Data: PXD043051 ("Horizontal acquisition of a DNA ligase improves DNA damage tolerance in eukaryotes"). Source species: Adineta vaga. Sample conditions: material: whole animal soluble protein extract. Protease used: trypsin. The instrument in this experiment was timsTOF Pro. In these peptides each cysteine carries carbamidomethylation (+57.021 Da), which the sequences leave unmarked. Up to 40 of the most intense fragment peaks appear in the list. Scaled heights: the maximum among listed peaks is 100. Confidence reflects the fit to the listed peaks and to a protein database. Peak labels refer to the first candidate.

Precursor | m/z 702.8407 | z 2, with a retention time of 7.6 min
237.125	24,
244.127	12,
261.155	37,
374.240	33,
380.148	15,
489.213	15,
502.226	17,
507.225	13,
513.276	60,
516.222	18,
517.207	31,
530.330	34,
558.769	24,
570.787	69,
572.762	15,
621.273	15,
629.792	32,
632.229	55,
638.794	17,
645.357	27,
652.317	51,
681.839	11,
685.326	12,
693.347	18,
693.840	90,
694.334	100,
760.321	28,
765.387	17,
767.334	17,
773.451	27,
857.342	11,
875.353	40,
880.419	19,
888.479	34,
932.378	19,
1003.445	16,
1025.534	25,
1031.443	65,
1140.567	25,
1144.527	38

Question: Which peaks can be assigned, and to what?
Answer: 261.155 y2 +NK | 374.240 y3 +I | 530.330 y5 +GV | 645.357 y6 +D | 773.451 y7 +K | 888.479 y8 +D | 1025.534 y9 +H | 513.276 y9(2+) | 1140.567 y10 +D | 570.787 y10(2+) | 652.317 y11(2+) +Y | 380.148 b3 +TYD | 517.207 b4 +H | 632.229 b5 +D | 760.321 b6 +K | 875.353 b7 +D | 932.378 b8 +G | 1031.443 b9 +V | 516.222 b9(2+) | 1144.527 b10 +I | 572.762 b10(2+) | 629.792 b11(2+) +N | 244.127 y2-NH3 | 857.342 b7-H2O | 507.225 b9-H2O(2+) | 621.273 b11-NH3(2+) | 237.125 a2 | 489.213 a4 | 1003.445 a9 | 693.840 parent-H2O(2+) | 694.334 parent-NH3(2+)

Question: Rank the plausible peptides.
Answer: TYDHDKDGVINK
Confidence: 99%

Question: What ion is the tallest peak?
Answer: The ion observed at m/z 694.334 is parent-NH3(2+). It represents the whole peptide after loss of ammonia.

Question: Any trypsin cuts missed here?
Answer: Missed after K6; count 1.

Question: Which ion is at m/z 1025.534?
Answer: m/z 1025.534 = y9; the last 9 residues (HDKDGVINK), charge 1+.